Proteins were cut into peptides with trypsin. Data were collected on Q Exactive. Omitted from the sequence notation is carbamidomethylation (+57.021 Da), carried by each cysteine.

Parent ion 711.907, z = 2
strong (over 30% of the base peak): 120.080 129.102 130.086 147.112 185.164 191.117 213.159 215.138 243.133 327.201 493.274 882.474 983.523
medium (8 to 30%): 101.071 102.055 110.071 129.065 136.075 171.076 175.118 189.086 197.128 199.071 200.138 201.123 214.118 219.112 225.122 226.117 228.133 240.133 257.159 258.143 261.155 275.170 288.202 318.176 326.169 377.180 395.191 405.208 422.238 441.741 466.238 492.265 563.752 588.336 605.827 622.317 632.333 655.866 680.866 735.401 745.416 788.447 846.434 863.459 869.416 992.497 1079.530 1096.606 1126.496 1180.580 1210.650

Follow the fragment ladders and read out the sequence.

A precursor at m/z 711.907 with charge 2+ means a neutral mass of 1421.799 Da.

Stepping through the y ions from the C-terminus, beginning from water plus a proton (19.018):
y1 147.112: +128.094 = K
y2 261.155: +114.043 = N
y3 318.176: +57.021 = G
y4 405.208: +87.032 = S
y6 632.333: +227.125 = a gap that fits A + R, or L/I + N, or Q + V (order open)
y7 745.416: +113.083 = L/I
y8 882.474: +137.058 = H
y9 983.523: +101.049 = T
y10 1096.606: +113.083 = L/I
y11 1210.650: +114.044 = N
Spacing between the final y ion and MH+: 212.16 = a gap that fits L/I + V (order open)

Reading the b ions from the N-terminus, with a proton (1.007) as the start:
b2 213.159: +212.152 = a gap that fits L/I + V (order open)
b3 327.201: +114.042 = N

Reading, N- to C-terminus: [212.152 Da]NLTHL[227.125 Da]SGNK (unresolved stretches are given as masses). I and L are not distinguished.

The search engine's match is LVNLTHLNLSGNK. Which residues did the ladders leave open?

Gap 212.152 -> LV (212.152)
Gap 227.125 -> NL (227.127)
Whole peptide: calculated 1421.799 Da, measured 1421.799.

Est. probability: 99%
Fragment matches: 110.071 -> immonium H; 129.102 -> y1-H2O; 130.086 -> y1-NH3; 147.112 -> y1; 185.164 -> a2; 213.159 -> b2; 240.133 -> LSG-H2O internal; 258.143 -> LSG internal; 261.155 -> y2; 318.176 -> y3; 327.201 -> b3; 405.208 -> y4; 441.741 -> y8++; 466.238 -> NLTH internal; 492.265 -> y9++; 605.827 -> y11++; 632.333 -> y6; 745.416 -> y7; 882.474 -> y8; 983.523 -> y9; 1096.606 -> y10; 1210.650 -> y11
Looks chimeric with: ELTSEQLEAFQK [z=2] - 243.133 -> b2; 275.170 -> y2; 422.238 -> y3; 493.274 -> y4; 622.317 -> y5; 735.401 -> y6; 863.459 -> y7; 992.497 -> y8; 1079.530 -> y9; 1180.580 -> y10